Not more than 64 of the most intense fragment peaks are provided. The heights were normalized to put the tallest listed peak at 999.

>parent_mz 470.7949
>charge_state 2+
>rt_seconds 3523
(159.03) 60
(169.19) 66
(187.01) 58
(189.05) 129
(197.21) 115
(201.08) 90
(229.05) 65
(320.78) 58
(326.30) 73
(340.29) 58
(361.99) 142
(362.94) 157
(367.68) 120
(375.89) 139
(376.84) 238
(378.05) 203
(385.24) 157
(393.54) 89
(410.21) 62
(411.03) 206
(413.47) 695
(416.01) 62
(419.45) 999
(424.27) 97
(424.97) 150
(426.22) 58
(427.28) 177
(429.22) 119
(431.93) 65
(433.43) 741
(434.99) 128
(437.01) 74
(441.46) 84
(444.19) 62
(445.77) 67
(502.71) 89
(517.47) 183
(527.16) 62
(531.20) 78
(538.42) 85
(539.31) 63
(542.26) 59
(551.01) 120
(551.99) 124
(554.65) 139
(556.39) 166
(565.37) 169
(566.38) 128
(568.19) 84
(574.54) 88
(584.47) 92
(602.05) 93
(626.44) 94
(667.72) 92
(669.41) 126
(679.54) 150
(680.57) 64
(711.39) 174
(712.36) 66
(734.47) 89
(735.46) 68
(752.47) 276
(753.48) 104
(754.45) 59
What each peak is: 159.03 is a(2) | 169.19 is b(2)-18 | 187.01 is b(2) | 189.05 is y(2) | 385.24 is y(4) | 413.47 is y(8)^2+ | 433.43 is b(8)^2+ | 538.42 is b(5)-18 | 556.39 is b(5) | 626.44 is y(6) | 734.47 is b(7)-18 | 752.47 is b(7) | 753.48 is b(7) 13C
Top hit: DAKKLPVIG
Reliability: 99%
Mods: none
Molecular formula: C43H77N11O12
Calculated monoisotopic mass: 939.5753 Da
Mass error: -0.1 ppm
Share of listed intensity explained: 30%
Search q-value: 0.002
Measured neutral mass: 939.575 Da
Order taken from the database: K4-L5, P6-V7

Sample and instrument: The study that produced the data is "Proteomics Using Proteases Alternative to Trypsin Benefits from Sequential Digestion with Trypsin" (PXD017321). organism=Schizosaccharomyces pombe OY26. Sample details: strain: oy26; material: whole cell lysate; extract: in-gel digest with AspN. Peptides were produced with Asp-N as the protease. How were the spectra acquired? On LTQ Orbitrap Elite, using CID. Expect fragment mass errors of up to 0.5 m/z.